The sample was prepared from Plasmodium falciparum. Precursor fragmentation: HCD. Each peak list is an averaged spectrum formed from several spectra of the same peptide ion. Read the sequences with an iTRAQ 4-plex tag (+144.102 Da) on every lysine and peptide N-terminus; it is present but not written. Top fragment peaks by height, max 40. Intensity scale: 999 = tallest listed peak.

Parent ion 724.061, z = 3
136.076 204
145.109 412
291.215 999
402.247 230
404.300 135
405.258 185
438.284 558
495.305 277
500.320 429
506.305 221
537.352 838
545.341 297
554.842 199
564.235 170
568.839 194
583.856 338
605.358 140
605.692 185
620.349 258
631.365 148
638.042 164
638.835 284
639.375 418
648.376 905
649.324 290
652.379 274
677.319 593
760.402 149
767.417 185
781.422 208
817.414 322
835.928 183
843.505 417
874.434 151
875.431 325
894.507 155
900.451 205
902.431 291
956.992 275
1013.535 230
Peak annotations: y1 +K = 291.215 | y2 +F = 438.284 | y3 +V = 537.352 | y4 +D = 652.379 | y5 +E = 781.422 | y6 +L = 894.507 | y7 2+ +K = 583.856 | y8 2+ +E = 648.376 | y11 2+ +MED = 835.928 | y12 2+ +E = 900.451 | y13 2+ +I = 956.992 | b3 +LIE = 500.320 | b4 +M = 631.365 | b5 +E = 760.402 | b6 +D = 875.431 | b8 2+ +EK = 638.835 | b11 2+ +LED = 817.414 | y8-H2O 2+ = 639.375 | internal EK = 402.247 | cleaved tag = 145.109
ID: LIEMEDEKLEDVFK
Est. probability: 0.99
Other contenders: none found
Modifications: only the fixed ones
Molecular formula: C89[13C]9H160N19[15N]3O30S
Calculated mass: 2169.1604 Da
Explained intensity: 62%
Residues the ladder does not order: none